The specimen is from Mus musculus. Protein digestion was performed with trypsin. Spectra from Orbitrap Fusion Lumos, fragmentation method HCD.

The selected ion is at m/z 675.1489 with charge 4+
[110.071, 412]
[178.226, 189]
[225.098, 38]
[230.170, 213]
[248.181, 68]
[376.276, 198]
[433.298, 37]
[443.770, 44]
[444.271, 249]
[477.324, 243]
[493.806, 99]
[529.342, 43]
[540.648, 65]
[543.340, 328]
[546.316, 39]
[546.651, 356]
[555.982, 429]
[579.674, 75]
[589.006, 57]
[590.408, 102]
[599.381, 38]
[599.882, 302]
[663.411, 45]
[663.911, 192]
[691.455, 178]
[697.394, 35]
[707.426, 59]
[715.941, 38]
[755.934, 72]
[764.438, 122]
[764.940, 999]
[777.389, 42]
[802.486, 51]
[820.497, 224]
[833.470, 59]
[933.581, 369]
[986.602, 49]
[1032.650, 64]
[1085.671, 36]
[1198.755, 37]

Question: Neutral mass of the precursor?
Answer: That works out to 2696.566 Da: (m/z − 1.00728) × 4.

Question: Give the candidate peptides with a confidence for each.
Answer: (tmt)-QK(tmt)GDVVLQSDHVIETLTK(tmt)
Estimated confidence: near certain
Could also be: none

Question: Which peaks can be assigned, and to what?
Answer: immonium H = 110.071, whole tag = 230.170, y(1) = 376.276, b(4)++ = 444.271, y(2) = 477.324, b(5)++ = 493.806, b(6)++ = 543.340, b(11)+++ = 555.982, b(12)+++ = 589.006, y(3) = 590.408, b(7)++ = 599.882, b(8)++ = 663.911, y(4) = 691.455, b(9)++ = 707.426, b(10)-H2O++ = 755.934, b(10)++ = 764.940, y(5)-H2O = 802.486, y(5) = 820.497, b(11)++ = 833.470, y(6) = 933.581, b(5) = 986.602, y(7) = 1032.650, b(6) = 1085.671, b(7) = 1198.755

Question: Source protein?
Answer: Unconventional myosin-Ic (Myo1c, Q9WTI7), residues 988 to 1005.

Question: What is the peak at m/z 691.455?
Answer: m/z: 691.455 | Ion: y(4) | Description: the last 4 residues (TLTK), charge 1+

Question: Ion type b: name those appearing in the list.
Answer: b4, b5, b6, b7, b8, b9, b10, b11 and b12.